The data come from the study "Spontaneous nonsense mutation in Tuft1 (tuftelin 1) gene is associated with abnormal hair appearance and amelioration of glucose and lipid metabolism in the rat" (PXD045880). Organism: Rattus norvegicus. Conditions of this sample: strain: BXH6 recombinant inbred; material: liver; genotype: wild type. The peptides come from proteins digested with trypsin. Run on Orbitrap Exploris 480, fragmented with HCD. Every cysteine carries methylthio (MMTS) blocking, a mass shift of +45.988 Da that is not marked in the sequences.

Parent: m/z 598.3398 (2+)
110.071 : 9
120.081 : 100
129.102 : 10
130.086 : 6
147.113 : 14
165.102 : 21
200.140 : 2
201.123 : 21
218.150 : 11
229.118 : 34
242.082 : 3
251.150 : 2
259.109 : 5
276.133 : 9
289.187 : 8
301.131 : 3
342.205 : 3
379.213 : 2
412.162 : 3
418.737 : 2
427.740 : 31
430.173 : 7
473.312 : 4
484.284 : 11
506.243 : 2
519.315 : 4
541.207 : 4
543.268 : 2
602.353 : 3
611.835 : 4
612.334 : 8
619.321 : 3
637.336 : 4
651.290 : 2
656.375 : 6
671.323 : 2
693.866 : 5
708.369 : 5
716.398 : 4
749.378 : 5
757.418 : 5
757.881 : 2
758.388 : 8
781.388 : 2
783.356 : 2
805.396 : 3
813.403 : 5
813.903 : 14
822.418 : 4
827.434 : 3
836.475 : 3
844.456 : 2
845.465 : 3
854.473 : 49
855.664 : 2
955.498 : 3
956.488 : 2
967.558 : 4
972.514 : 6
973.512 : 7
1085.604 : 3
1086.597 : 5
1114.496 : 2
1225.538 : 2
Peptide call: DLLPTHSTIAK (secure, 99%)
Mods: none; Theoretical neutral mass: 1194.6608 Da; Precursor mass error: +3.5 ppm; Intensity explained: 43%; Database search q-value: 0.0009; From protein: Methylcrotonoyl-CoA carboxylase subunit alpha, mitochondrial (Mccc1, Q5I0C3); Protein positions: 491-501; Precursor neutral mass: 1194.665 Da; Order taken from the database: D1-L2, S7-I9
Annotation: y8 854.47, b2 229.12, y8++ 427.74, a2 201.12, y1 147.11, y2 218.15, y9++ 484.28, y1-H2O 129.10, Imm-H 110.07, y6 656.38, y1-NH3 130.09, y7 757.42, y9 967.56, y5 519.32, b3 342.21, y8-H2O 836.48, y7++ 379.21, y2-H2O 200.14, y8-H2O++ 418.74